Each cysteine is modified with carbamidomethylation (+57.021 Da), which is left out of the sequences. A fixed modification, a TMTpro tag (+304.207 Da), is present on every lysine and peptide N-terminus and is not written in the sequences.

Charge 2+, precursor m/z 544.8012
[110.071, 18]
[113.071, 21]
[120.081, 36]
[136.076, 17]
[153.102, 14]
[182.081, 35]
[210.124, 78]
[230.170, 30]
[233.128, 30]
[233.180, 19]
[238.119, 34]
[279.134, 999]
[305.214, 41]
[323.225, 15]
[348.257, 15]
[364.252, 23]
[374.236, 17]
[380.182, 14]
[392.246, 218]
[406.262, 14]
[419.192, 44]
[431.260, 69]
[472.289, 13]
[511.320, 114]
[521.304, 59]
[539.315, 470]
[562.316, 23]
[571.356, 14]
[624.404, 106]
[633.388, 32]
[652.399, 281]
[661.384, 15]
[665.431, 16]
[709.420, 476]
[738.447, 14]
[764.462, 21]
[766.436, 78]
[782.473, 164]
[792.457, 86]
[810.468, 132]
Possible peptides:
1. SFIGTPY: 99%
Mass error: +0.4 ppm | Share of listed intensity explained: 85% | Bonds covered: 6 of 6 | Cleavage: one end was not made by the enzyme | Residues the ladder does not order: none
Assignments: 182.08: y1; 279.13: y2; 380.18: y3; 392.25: b1; 539.32: b2; 652.40: b3; 709.42: b4; 810.47: b5; 419.19: y4-18; 521.30: b2-18; 792.46: b5-18; 364.25: a1; 511.32: a2; 624.40: a3; 782.47: a5; 120.08: F immonium; 136.08: Y immonium; 305.21: whole tag

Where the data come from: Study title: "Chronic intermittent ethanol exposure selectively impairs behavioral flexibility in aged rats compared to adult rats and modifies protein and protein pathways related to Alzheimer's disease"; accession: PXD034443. Derived from Rattus norvegicus. The sample: material: hippocampus; time: aged (70 weeks old at start); tmt mix: ethanol gavage and water gavage rats; fraction: 8. Protease for the digest: trypsin. Data were collected on Q Exactive HF.